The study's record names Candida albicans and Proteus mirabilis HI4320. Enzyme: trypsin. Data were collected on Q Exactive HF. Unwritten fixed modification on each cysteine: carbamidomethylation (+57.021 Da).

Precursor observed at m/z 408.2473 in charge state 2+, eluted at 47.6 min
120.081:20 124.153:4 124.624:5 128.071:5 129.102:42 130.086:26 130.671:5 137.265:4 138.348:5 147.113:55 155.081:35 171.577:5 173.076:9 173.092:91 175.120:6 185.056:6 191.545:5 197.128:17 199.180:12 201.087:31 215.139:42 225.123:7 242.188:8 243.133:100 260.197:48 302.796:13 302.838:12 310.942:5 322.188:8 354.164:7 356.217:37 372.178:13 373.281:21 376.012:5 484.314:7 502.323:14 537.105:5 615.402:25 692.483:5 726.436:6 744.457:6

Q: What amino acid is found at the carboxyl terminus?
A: It is lysine (K).

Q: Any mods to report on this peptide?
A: No modifications to list.

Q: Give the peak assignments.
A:
y1 +K: 147.11
y2 +L: 260.20
y3 +I: 373.28
y4 +E: 502.32
y5 +L: 615.40
y6 +E: 744.46
b2 +AE: 201.09
y1-H2O: 129.10
y1-NH3: 130.09
y2-H2O: 242.19
y4-H2O: 484.31
y6-H2O: 726.44
a2: 173.09
internal EL-CO: 215.14
internal EL-H2O: 225.12
internal EL: 243.13
internal ELE-H2O: 354.16
internal LEI: 356.22
internal ELE: 372.18

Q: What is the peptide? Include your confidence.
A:
  AELEILK [0.98]

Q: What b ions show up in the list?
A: b2.

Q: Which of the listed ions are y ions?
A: y1, y2, y3, y4, y5 and y6.

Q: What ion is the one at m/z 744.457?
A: m/z 744.457 is due to y6, that is, the last 6 residues (ELEILK), charge 1+.